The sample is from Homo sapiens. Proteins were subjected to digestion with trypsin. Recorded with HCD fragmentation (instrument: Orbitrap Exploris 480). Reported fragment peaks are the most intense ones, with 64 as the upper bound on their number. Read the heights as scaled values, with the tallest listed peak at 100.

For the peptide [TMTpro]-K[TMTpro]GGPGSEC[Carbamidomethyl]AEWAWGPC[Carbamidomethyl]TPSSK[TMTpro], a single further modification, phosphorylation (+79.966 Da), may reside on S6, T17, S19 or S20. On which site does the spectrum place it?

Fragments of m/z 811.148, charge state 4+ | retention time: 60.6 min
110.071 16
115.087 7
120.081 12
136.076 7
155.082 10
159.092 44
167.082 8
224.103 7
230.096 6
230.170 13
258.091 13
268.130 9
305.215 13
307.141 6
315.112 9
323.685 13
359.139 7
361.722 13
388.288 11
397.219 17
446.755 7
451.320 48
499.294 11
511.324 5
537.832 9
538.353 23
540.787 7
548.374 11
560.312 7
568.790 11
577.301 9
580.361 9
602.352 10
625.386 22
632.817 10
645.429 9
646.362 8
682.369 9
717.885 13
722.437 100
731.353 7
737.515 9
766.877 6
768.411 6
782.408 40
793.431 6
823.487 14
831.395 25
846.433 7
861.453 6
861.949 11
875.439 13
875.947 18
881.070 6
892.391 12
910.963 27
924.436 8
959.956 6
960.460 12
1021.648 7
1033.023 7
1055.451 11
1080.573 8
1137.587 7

The evidence from y5 at 823.487, b10++ at 831.395 and b11++ at 924.436 fits S6 and not T17. S6 accounts for y3 at 625.386, y4 at 722.437 and b10++ at 831.395, which S19 cannot do. y2 at 538.353, y4 at 722.437 and b10++ at 831.395 can be explained by S6 but not by S20. The site is S6: [TMTpro]-K[TMTpro]GGPGS[Phospho]EC[Carbamidomethyl]AEWAWGPC[Carbamidomethyl]TPSSK[TMTpro].

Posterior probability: 0.99
Fragment assignments:
- y4, 722.437
- y1, 451.320
- imm. W, 159.092
- b10-H3PO4++, 782.408
- b12-H3PO4++, 910.963
- b10++, 831.395
- y2, 538.353
- y3, 625.386
- b11-H3PO4++ isotope, 875.947
- y5, 823.487
- y4++, 361.722
- b9-H3PO4++, 717.885
- whole tag, 305.215
- b11-H3PO4++, 875.439
- PC[Carbamidomethyl] internal, 258.091
- b12++ isotope, 960.460
- b7-H3PO4++, 602.352
- GP internal, 155.082
- b8-H3PO4++, 682.369
- GPC[Carbamidomethyl] internal, 315.112
- b6-H3PO4++, 537.832
- b1, 737.515
- b11++, 924.436
- y7, 1080.573
- y8, 1137.587
- y7++, 540.787
- b8++, 731.353
- PC[Carbamidomethyl]T internal, 359.139
- b12++, 959.956
- b9++, 766.877
- PC[Carbamidomethyl]-CO internal, 230.096